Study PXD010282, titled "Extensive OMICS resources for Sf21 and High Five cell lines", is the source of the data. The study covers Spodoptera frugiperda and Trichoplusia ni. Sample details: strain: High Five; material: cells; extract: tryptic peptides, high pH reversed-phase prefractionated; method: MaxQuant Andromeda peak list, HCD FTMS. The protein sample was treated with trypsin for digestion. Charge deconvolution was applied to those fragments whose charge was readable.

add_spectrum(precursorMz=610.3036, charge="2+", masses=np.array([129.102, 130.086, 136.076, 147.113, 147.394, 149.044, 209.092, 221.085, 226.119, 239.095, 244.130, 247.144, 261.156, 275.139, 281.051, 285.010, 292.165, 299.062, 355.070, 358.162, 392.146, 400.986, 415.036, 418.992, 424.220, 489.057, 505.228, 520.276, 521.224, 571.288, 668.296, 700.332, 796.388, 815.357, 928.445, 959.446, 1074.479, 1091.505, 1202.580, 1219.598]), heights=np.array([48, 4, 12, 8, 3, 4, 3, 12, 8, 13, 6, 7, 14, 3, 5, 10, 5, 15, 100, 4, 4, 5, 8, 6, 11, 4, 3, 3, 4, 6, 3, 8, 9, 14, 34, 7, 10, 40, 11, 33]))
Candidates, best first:
#1 KYLDEFYNK - 99%
PTMs: none
Theoretical neutral mass: 1218.5921 Da
Precursor mass error: +0.5 ppm
Organism: Trichoplusia ni
Matched peaks: 129.102 y1-H2O; 1091.505 y8; 928.445 y7; 1219.598 p; 815.357 y6; 261.156 y2; 136.076 Imm-Y; 424.220 y3; 1074.479 y8-NH3; 796.388 b6; 147.113 y1; 700.332 y5; 959.446 b7; 571.288 y4; 244.130 y2-NH3; 292.165 b2; 392.146 DEF internal; 130.086 y1-NH3; 521.224 YLDE internal; 358.162 LDE internal; 275.139 b2-NH3; 505.228 LDEF internal; 520.276 b4